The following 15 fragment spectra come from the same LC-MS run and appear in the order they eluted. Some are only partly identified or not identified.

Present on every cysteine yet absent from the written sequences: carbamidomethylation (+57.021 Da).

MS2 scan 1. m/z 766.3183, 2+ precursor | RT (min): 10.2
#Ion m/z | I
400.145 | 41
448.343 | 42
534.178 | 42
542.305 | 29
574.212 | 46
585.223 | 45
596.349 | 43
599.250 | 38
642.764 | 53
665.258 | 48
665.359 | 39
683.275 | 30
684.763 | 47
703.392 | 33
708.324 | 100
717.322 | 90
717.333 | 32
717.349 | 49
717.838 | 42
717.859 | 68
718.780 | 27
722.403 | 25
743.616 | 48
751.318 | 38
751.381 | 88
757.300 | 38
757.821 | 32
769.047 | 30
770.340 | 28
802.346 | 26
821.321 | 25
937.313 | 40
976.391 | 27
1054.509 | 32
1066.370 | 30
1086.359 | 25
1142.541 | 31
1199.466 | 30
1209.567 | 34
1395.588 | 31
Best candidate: HSSS(ph)SSQSSEISTK
Estimated confidence: long shot
Also possible: HSS(ph)SSSQSSEISTK, long shot; HSSSS(ph)SQSSEISTK, long shot; HSSSSS(ph)QSSEISTK, long shot
The site of the modification is ambiguous.
Matched peaks, taking the likeliest candidate: {"534.178": "b10-NH3 2+", "683.275": "b7-H3PO4", "684.763": "b13-NH3 2+", "717.333": "precursor-H3PO4 2+", "717.838": "precursor-H3PO4 2+ 13C", "751.381": "y7", "757.300": "precursor-H2O 2+", "937.313": "b9-H2O", "1209.567": "y12-H3PO4"}

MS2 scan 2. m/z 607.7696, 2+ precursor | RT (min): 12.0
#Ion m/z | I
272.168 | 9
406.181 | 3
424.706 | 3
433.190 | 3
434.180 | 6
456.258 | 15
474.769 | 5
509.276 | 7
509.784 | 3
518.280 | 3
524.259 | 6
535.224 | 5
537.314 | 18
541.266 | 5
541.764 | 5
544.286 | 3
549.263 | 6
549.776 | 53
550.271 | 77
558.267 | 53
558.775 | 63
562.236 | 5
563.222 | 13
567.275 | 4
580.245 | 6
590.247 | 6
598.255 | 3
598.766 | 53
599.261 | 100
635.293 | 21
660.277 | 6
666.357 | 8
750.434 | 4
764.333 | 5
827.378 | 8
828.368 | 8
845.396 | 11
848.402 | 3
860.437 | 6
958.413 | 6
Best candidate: QQGHEPVS(ph)PR
Estimated confidence: very likely
Molecular formula: C47H76N17O19P
Calculated monoisotopic mass: 1213.5241 Da
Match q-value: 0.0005
From protein: WW domain-containing adapter protein with coiled-coil (WAC, Q9BTA9)
Matched peaks: {"272.168": "y2", "433.190": "b4-H2O", "434.180": "b4-NH3", "535.224": "y9-NH3 2+", "537.314": "y5-H3PO4", "558.775": "precursor-H3PO4 2+", "562.236": "b5-H2O", "563.222": "b5-NH3", "580.245": "b5", "598.766": "precursor-H2O 2+", "599.261": "precursor-NH3 2+", "635.293": "y5", "660.277": "b6-NH3", "666.357": "y6-H3PO4", "764.333": "y6", "845.396": "b8-H3PO4", "860.437": "y8-H3PO4", "958.413": "y8"}

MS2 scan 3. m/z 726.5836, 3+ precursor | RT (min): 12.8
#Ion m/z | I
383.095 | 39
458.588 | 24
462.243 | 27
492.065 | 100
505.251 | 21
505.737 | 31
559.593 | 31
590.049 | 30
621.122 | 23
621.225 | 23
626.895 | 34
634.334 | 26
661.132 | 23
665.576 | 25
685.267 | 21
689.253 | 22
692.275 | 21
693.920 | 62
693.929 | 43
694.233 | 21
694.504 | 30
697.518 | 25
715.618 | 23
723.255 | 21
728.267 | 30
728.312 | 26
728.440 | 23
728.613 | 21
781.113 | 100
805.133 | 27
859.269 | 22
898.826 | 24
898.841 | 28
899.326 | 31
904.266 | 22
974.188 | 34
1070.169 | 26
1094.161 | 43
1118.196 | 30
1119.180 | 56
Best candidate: S(ph)NTPMGDKDDDDDDDADEK
Estimated confidence: long shot
Also possible: SNT(ph)PMGDKDDDDDDDADEK, long shot
The site of the modification is ambiguous.
Matched peaks, taking the likeliest candidate: {"383.095": "b3", "685.267": "b7-H3PO4", "689.253": "y12-H2O 2+", "692.275": "y6", "693.920": "precursor-H3PO4 3+"}

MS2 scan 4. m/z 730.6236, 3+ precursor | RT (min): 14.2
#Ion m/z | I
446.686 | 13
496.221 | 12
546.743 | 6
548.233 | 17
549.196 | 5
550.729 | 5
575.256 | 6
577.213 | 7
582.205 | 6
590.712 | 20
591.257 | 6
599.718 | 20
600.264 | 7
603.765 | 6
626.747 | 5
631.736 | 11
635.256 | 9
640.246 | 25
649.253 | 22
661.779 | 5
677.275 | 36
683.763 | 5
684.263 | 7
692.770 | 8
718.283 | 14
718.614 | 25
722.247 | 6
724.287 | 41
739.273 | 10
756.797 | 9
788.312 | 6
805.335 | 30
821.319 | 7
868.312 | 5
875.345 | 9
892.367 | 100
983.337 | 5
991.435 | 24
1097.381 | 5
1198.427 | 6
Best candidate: unidentified

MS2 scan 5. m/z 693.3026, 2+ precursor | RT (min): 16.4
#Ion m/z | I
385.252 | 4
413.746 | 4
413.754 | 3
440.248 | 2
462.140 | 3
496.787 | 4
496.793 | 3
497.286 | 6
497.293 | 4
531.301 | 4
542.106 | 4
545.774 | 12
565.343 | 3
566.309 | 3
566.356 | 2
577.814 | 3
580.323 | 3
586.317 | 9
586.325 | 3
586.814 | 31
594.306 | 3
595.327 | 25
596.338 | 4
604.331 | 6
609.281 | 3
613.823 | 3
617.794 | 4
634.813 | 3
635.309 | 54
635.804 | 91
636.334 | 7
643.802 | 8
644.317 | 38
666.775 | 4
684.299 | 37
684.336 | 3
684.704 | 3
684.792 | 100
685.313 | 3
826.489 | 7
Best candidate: QS(ph)PS(ph)PSTRPIR
Estimated confidence: very likely
Molecular formula: C51H90N18O23P2
Calculated monoisotopic mass: 1384.5901 Da
From protein: Serine/arginine repetitive matrix protein 1 (SRRM1, Q8IYB3)
Matched peaks: {"385.252": "y3", "413.746": "y7 2+", "462.140": "b4-H3PO4", "496.787": "y9-H3PO4 2+", "497.293": "y9-H3PO4 2+ 13C", "542.106": "b4-H2O", "545.774": "y9 2+", "644.317": "precursor-H3PO4 2+", "684.299": "precursor-H2O 2+", "684.792": "precursor-NH3 2+", "826.489": "y7"}

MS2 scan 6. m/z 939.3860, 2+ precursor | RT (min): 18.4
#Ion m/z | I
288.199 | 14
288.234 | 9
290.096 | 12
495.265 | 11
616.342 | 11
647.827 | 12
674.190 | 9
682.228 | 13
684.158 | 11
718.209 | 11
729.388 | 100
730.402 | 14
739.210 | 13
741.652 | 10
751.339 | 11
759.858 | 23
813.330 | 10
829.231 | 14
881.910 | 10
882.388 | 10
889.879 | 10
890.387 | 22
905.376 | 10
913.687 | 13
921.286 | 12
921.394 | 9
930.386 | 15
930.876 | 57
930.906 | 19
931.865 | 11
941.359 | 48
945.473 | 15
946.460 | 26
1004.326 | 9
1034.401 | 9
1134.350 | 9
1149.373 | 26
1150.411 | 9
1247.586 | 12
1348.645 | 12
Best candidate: CTS(ph)TTSSQSEPSEQLR
Estimated confidence: long shot
Also possible: CTST(ph)TSSQSEPSEQLR, long shot; CT(ph)STTSSQSEPSEQLR, long shot; CTSTT(ph)SSQSEPSEQLR, long shot
The site of the modification is ambiguous.
From protein: Helicase ARIP4 (RAD54L2, Q9Y4B4)
Matched peaks, taking the likeliest candidate: {"288.199": "y2", "718.209": "b6", "729.388": "y6", "759.858": "y14-H3PO4 2+", "890.387": "precursor-H3PO4 2+", "930.386": "precursor-H2O 2+", "930.876": "precursor-NH3 2+", "945.473": "y8", "1149.373": "b10", "1247.586": "y11", "1348.645": "y12"}

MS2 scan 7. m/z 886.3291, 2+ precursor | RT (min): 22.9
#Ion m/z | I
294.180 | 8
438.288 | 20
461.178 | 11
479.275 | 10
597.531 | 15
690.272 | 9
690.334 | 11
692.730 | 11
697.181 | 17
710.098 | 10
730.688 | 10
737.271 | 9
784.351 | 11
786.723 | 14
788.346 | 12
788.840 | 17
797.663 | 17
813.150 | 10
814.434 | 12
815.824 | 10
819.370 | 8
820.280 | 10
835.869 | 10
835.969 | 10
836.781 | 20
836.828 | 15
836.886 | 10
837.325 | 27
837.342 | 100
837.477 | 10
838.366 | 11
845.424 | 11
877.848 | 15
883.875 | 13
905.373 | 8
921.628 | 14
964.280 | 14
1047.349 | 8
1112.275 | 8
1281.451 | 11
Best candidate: RIVS(ph)DGEDEDDS(ph)FK
Estimated confidence: very likely
Molecular formula: C66H104N18O35P2
Calculated monoisotopic mass: 1770.6387 Da
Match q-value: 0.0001
From protein: DNA excision repair protein ERCC-6-like (ERCC6L, Q2NKX8)
Matched peaks: {"294.180": "y2", "438.288": "b4-H3PO4", "461.178": "y3", "820.280": "y6", "837.325": "y7-H3PO4", "837.342": "b7"}

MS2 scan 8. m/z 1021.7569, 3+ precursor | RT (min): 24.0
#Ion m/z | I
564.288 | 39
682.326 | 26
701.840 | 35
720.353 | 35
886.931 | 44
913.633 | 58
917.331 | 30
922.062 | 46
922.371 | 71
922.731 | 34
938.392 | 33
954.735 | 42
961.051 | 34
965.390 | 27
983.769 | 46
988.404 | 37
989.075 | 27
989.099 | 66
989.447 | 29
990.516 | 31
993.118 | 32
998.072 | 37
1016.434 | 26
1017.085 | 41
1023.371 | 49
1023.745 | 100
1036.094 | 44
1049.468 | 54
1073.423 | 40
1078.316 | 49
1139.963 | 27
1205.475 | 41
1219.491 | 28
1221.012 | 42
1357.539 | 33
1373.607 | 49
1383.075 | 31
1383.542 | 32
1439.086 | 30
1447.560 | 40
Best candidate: VAEPGAEATSSTGEES(ph)GS(ph)EHPPAVPMHNK
Estimated confidence: long shot
Also possible: VAEPGAEATSS(ph)TGEES(ph)GSEHPPAVPMHNK, long shot; VAEPGAEATS(ph)STGEES(ph)GSEHPPAVPMHNK, long shot; VAEPGAEATS(ph)S(ph)TGEESGSEHPPAVPMHNK, long shot
The site of the modification is ambiguous.
Matched peaks, taking the likeliest candidate: {"564.288": "y10 2+", "989.099": "precursor-H3PO4 3+", "990.516": "y9", "1205.475": "y22 2+", "1219.491": "b24 2+", "1221.012": "y23-H3PO4 2+"}

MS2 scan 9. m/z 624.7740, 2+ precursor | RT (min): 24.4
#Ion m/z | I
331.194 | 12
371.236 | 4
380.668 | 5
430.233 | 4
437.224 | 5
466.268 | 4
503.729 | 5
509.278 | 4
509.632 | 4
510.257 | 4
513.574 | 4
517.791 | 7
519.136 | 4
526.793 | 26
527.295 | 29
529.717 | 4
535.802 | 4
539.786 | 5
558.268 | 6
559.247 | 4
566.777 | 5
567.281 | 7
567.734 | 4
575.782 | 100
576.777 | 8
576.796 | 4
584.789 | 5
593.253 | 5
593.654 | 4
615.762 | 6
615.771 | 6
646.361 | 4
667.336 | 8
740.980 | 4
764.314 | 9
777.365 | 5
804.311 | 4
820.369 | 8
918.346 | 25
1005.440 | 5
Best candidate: RLS(ph)SS(ph)LNPSK
Estimated confidence: long shot
Also possible: RLS(ph)S(ph)SLNPSK, long shot; RLSS(ph)S(ph)LNPSK, long shot
The site of the modification is ambiguous.
From protein: Serine/threonine-protein kinase ATR (ATR, Q13535)
Matched peaks, taking the likeliest candidate: {"331.194": "y3", "575.782": "precursor-H3PO4 2+", "593.253": "b5-H3PO4", "615.771": "precursor-H2O 2+", "804.311": "b6", "820.369": "b7-H3PO4", "918.346": "b7"}

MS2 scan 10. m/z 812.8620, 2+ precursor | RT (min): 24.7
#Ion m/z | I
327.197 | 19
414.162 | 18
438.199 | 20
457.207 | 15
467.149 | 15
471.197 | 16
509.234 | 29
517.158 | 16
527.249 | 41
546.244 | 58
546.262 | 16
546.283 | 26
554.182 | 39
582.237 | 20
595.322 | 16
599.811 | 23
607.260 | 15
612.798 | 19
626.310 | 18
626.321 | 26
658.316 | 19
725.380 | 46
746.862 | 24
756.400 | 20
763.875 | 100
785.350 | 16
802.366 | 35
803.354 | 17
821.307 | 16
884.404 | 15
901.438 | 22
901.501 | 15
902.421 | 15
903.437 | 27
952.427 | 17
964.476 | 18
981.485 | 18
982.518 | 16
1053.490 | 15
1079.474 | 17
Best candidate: ALSDS(ph)AVVQQPNCR
Estimated confidence: likely
Also possible: ALS(ph)DSAVVQQPNCR, long shot
The site of the modification is ambiguous.
From protein: AF4/FMR2 family member 3 (AFF3, P51826)
Matched peaks, taking the likeliest candidate: {"527.249": "b6-H3PO4", "546.244": "y4", "554.182": "b5", "626.310": "b7-H3PO4", "725.380": "b8-H3PO4", "763.875": "precursor-H3PO4 2+", "785.350": "y6-NH3", "802.366": "y6", "884.404": "y7-NH3", "901.438": "y7", "981.485": "b10-H3PO4", "1079.474": "b10"}

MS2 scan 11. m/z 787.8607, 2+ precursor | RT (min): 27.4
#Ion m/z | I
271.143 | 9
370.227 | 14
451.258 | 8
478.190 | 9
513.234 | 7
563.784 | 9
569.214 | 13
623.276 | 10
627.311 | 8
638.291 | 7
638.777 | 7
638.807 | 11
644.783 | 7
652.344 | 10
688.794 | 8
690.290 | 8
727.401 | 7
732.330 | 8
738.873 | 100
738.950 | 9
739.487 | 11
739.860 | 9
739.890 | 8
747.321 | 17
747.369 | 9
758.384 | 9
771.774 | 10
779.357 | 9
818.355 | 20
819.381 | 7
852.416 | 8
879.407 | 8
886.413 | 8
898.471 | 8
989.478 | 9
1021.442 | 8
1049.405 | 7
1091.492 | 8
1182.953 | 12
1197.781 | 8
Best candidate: LSEGPAAMAGPGS(ph)PPR
Estimated confidence: very likely
Molecular formula: C63H104N19O24PS
Calculated monoisotopic mass: 1573.6960 Da
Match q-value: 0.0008
From protein: AP-4 complex accessory subunit RUSC2 (RUSC2, Q8N2Y8)
Matched peaks: {"623.276": "y13 2+", "638.807": "y14-H3PO4 2+", "690.290": "y6", "738.873": "precursor-H3PO4 2+", "747.321": "y7", "779.357": "precursor-NH3 2+", "818.355": "y8", "1091.492": "y11"}

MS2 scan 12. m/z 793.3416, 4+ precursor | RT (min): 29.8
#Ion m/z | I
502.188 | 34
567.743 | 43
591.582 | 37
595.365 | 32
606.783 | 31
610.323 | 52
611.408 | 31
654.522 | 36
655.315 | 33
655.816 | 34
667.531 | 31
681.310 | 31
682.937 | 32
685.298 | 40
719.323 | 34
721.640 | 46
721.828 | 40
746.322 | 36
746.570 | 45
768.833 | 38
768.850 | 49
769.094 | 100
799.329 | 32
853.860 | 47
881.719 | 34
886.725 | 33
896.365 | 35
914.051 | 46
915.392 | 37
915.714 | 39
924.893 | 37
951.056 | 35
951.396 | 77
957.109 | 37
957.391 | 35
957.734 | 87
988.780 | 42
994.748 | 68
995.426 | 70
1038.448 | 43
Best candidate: STLESEKPGS(ph)PEAAETS(ph)PPSNIIDHCEK
Estimated confidence: toss-up
Also possible: STLESEKPGS(ph)PEAAET(ph)SPPSNIIDHCEK, long shot; STLES(ph)EKPGSPEAAETS(ph)PPSNIIDHCEK, long shot
The site of the modification is ambiguous.
Matched peaks, taking the likeliest candidate: {"606.783": "y10 2+", "655.315": "y11 2+", "655.816": "y11 2+ 13C", "746.322": "y26 4+", "746.570": "y26 4+ 13C", "768.850": "precursor-H3PO4 4+", "769.094": "precursor-H3PO4 4+ 13C", "799.329": "y21 3+", "853.860": "y14 2+", "914.051": "y24 3+", "924.893": "y16 2+", "994.748": "y26 3+"}

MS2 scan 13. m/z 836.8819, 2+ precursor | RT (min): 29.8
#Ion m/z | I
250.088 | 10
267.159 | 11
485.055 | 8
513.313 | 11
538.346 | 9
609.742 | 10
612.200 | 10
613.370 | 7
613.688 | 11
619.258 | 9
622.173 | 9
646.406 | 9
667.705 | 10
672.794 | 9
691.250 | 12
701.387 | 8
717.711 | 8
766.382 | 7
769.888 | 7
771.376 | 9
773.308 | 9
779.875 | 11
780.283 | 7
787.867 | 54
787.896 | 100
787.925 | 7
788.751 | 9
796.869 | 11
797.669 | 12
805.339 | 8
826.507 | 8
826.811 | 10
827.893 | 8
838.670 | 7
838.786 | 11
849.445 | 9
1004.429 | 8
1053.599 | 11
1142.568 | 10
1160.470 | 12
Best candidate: S(ph)SGKT(ph)PETLVPTAPK
Estimated confidence: toss-up
Also possible: SS(ph)GKT(ph)PETLVPTAPK, long shot
The site of the modification is ambiguous.
Matched peaks, taking the likeliest candidate: {"513.313": "y5", "787.896": "precursor-H3PO4 2+", "826.507": "y8", "827.893": "precursor-H2O 2+", "1160.470": "b10"}

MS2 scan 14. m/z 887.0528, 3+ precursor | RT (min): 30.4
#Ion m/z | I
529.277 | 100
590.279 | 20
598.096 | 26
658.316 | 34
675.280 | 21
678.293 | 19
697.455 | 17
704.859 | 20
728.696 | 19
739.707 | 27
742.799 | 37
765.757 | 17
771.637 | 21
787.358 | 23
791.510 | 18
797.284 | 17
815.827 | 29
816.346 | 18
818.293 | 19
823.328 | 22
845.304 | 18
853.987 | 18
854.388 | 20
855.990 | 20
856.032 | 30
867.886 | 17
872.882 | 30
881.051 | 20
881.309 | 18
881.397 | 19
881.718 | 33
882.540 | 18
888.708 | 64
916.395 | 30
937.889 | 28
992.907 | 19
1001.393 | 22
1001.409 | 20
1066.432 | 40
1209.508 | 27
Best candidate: LESTARPSESS(ph)EEFLEEEPEQR
Estimated confidence: long shot
Also possible: LESTARPS(ph)ESSEEFLEEEPEQR, long shot; LESTARPSES(ph)SEEFLEEEPEQR, long shot; LES(ph)TARPSESSEEFLEEEPEQR, long shot
The site of the modification is ambiguous.
Matched peaks, taking the likeliest candidate: {"529.277": "y4", "658.316": "y5", "787.358": "y6", "815.827": "b14 2+", "854.388": "precursor-H3PO4 3+", "881.051": "precursor-H2O 3+", "916.395": "y7", "992.907": "b17-NH3 2+", "1001.409": "b17 2+"}

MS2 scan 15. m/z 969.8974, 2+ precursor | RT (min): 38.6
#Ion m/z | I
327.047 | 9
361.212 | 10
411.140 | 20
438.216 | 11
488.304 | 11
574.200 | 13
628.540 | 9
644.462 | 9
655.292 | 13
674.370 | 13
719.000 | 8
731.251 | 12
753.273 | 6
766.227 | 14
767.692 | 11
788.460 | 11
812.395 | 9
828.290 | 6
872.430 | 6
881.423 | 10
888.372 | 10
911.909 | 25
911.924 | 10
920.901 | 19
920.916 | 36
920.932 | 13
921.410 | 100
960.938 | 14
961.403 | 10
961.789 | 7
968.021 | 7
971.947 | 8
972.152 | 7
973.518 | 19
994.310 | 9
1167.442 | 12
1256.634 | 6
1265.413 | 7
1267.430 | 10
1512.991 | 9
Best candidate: RSS(ph)WSS(ph)DEGIGEVLEK
Estimated confidence: long shot
Also possible: RS(ph)SWSS(ph)DEGIGEVLEK, long shot; RSSWS(ph)S(ph)DEGIGEVLEK, long shot; RSS(ph)WS(ph)SDEGIGEVLEK, long shot
The site of the modification is ambiguous.
Matched peaks, taking the likeliest candidate: {"411.140": "b3", "488.304": "y4", "674.370": "y6", "753.273": "b6-H3PO4", "920.916": "precursor-H3PO4 2+", "961.403": "precursor-NH3 2+", "973.518": "y9", "1167.442": "b10-H3PO4", "1265.413": "b10"}

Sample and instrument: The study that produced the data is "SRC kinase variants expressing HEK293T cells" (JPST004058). Origin (species): Homo sapiens. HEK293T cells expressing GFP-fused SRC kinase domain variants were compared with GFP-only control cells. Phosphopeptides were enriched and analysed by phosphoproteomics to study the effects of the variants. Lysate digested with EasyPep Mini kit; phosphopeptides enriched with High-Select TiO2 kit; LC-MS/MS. Cleaved with trypsin.